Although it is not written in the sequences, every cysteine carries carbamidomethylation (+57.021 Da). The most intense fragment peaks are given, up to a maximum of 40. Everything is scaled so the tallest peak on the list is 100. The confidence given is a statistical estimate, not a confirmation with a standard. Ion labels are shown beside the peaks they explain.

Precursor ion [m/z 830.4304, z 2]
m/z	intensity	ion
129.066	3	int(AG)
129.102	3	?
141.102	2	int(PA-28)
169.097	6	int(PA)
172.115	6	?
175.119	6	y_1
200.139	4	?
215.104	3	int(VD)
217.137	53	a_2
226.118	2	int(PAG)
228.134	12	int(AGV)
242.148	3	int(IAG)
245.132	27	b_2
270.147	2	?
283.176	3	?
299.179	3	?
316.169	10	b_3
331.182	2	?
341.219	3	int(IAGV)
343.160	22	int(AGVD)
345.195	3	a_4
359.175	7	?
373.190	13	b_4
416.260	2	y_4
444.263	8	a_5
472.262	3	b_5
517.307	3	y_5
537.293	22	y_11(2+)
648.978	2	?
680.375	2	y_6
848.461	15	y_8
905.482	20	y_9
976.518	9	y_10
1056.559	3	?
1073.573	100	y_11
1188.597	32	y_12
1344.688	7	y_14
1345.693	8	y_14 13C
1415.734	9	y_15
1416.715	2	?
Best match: MIAGVDPAGPAYTAGLR
Assignment confidence: very high, 99%
Modified residues: none | Chemical formula: C73H118N20O22S | Error: +0.7 ppm | Cleavages seen: 12 of 16 | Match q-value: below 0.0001 | Species: Caulobacter vibrioides | Observed mass: 1658.846 Da

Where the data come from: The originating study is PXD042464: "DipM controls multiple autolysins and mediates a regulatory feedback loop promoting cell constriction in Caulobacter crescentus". organism=Caulobacter vibrioides. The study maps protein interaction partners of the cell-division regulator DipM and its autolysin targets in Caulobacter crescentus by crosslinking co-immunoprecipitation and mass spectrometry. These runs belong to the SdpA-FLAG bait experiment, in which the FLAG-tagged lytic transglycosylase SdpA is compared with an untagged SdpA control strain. enzyme=trypsin. Run on Q Exactive Plus, fragmented with HCD.